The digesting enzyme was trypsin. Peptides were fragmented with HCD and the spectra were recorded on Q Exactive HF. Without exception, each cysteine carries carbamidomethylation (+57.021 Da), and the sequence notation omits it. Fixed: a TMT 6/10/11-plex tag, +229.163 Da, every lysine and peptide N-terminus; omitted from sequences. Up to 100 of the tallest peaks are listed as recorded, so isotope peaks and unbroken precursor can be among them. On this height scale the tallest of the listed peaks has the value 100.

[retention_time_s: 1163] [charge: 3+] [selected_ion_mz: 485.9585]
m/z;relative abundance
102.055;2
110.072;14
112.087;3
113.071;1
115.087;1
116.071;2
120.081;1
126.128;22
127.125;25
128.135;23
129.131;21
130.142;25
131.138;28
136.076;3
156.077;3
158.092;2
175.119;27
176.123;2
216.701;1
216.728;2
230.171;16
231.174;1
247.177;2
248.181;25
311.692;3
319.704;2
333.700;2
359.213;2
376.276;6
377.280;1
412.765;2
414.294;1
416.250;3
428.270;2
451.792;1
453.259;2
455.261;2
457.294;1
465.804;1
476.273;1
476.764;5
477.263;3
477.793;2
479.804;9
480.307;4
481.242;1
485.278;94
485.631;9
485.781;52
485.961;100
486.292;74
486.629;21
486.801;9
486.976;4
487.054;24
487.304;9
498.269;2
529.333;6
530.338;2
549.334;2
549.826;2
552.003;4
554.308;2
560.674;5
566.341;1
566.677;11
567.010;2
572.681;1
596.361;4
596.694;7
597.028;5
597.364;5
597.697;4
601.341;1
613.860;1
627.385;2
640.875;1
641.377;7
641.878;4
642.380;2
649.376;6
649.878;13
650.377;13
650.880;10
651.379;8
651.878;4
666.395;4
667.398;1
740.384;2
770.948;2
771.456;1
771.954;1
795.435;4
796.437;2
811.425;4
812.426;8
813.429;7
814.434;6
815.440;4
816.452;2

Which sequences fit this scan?
EIEKPPER
Probability: 99%

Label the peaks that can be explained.
102.055 immonium E, 112.087 immonium R-NH3, 126.128 reporter ion, 127.125 reporter ion, 128.135 reporter ion, 129.131 reporter ion, 130.142 reporter ion, 131.138 reporter ion, 158.092 y1-NH3, 175.119 y1, 176.123 y1 isotope, 230.171 tag ion, 231.174 tag ion isotope, 359.213 b1, 428.270 y5^2+, 479.804 b4^2+, 480.307 b4^2+ isotope, 481.242 y4-NH3, 485.961 parent^3+, 486.292 parent^3+ isotope, 486.629 parent^3+ 2nd isotope, 498.269 y4, 549.334 y7^2+, 601.341 b3, 641.377 b7^2+, 641.878 b7^2+ isotope, 642.380 b7^2+ 2nd isotope